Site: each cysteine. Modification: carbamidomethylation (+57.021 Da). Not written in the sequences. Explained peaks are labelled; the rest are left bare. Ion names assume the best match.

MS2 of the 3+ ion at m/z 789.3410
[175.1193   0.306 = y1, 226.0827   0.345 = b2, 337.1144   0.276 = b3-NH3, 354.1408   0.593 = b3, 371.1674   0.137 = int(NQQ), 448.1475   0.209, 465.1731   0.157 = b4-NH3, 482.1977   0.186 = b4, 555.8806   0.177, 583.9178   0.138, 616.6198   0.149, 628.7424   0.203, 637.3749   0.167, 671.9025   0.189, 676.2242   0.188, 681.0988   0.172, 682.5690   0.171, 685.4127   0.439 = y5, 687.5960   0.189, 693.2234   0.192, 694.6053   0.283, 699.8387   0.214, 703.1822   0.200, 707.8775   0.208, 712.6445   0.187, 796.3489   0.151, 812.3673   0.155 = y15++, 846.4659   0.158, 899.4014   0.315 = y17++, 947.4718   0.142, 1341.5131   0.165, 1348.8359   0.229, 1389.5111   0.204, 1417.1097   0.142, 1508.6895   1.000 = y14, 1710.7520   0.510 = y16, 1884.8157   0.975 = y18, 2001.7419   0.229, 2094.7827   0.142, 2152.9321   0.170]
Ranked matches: {"(pyro)-QNQQSSSDSGSSSSSEDERPKR": "90%"}
Mass error: -0.1 ppm
Species: Homo sapiens
Measured neutral mass: 2365.001 Da

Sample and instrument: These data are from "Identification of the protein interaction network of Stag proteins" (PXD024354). The sample was taken from Homo sapiens. Chromatin fractionation, SA1 or IgG immunoprecipitation, short SDS-PAGE run, in-gel TCEP reduction, chloroacetamide alkylation, trypsin digestion; nanoLC C18 60 min gradient on Q Exactive Plus, DDA top10 HCD, MaxQuant LFQ and MSstats. Proteins were subjected to digestion with trypsin. Multiply charged fragments may be listed at their singly charged m/z, since the data were charge-deconvoluted.